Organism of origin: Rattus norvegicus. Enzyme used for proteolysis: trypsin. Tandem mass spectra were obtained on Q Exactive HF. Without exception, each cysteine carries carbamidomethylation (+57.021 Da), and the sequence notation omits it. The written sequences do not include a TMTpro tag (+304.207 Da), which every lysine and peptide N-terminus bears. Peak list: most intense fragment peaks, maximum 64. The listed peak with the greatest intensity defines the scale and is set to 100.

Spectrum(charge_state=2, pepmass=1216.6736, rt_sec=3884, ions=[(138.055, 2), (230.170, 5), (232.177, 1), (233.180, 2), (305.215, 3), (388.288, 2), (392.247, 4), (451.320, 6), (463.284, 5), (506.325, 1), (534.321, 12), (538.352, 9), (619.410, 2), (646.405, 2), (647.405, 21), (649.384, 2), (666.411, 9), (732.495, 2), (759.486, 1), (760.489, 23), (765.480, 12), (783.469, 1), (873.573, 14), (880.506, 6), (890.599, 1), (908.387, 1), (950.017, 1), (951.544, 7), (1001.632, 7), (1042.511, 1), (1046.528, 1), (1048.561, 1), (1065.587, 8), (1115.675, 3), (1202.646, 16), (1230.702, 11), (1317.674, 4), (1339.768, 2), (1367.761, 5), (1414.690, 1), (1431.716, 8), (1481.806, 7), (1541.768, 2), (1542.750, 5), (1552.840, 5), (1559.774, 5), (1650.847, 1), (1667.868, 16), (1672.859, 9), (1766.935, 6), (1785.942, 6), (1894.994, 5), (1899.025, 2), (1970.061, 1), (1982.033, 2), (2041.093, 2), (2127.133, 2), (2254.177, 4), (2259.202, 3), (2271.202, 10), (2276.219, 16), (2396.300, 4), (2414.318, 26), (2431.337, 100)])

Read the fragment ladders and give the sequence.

Precursor neutral mass is 2431.333 Da (m/z 1216.6736, charge state 2+).

The y-ion series, read from the C-terminus, with a start of 19.018 (water plus a proton):
y1 451.320: +432.302 = K(+304.21)
y2 538.352: +87.032 = S
y3 666.411: +128.059 = Q
y4 765.480: +99.069 = V
y5 880.506: +115.026 = D
y6 951.544: +71.038 = A
y7 1065.587: +114.043 = N
y8 1202.646: +137.059 = H
y9 1317.674: +115.028 = D
y10 1431.716: +114.042 = N
y11 1559.774: +128.058 = Q
y12 1672.859: +113.085 = L/I
y13 1785.942: +113.083 = L/I
y14 1899.025: +113.083 = L/I
y15 1970.061: +71.036 = A
y16 2041.093: +71.032 = A
Gap from the last y ion to MH+: 391.25 = S with the terminal +304.21

In the b series, reading runs from the N-terminus and begins at a proton (1.007):
b1 392.247: +391.240 = S with the terminal +304.21
b2 463.284: +71.037 = A
b3 534.321: +71.037 = A
b4 647.405: +113.084 = L/I
b5 760.489: +113.084 = L/I
b6 873.573: +113.084 = L/I
b7 1001.632: +128.059 = Q
b8 1115.675: +114.043 = N
b9 1230.702: +115.027 = D
b10 1367.761: +137.059 = H
b11 1481.806: +114.045 = N
b12 1552.840: +71.034 = A
b13 1667.868: +115.028 = D
b14 1766.935: +99.067 = V
b15 1894.994: +128.059 = Q
b16 1982.033: +87.039 = S
End of the b ladder to MH+ - H2O: 432.30 = K(+304.21)

Answer: the peptide is SAALLLQNDHNADVQSK, with calculated mass 2431.332 Da. Telling L from I takes more than these masses.

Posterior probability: 99%
Fragment ions: 760.489 b_5, 647.405 b_4, 1667.868 b_13, 1202.646 y_8, 873.573 b_6, 534.321 b_3, 765.480 y_4, 1230.702 b_9, 538.352 y_2, 666.411 y_3, 1672.859 y_12, 1065.587 y_7, 1431.716 y_10, 1001.632 b_7, 1481.806 b_11, 951.544 y_6, 451.320 y_1, 1766.935 b_14, 1785.942 y_13, 880.506 y_5, 1367.761 b_10, 1559.774 y_11, 1894.994 b_15, 1542.750 y_11-NH3, 463.284 b_2, 1552.840 b_12, 392.247 b_1, 1317.674 y_9, 305.215 whole tag, 1115.675 b_8, 2041.093 y_16, 619.410 a_4, 1339.768 a_10, 1982.033 b_16, 732.495 a_5, 649.384 y_3-NH3, 1899.025 y_14, 1541.768 y_11-H2O, 1970.061 y_15, 1048.561 y_7-NH3, 1650.847 b_13-NH3, 1414.690 y_10-NH3, 950.017 y_14++, 506.325 a_3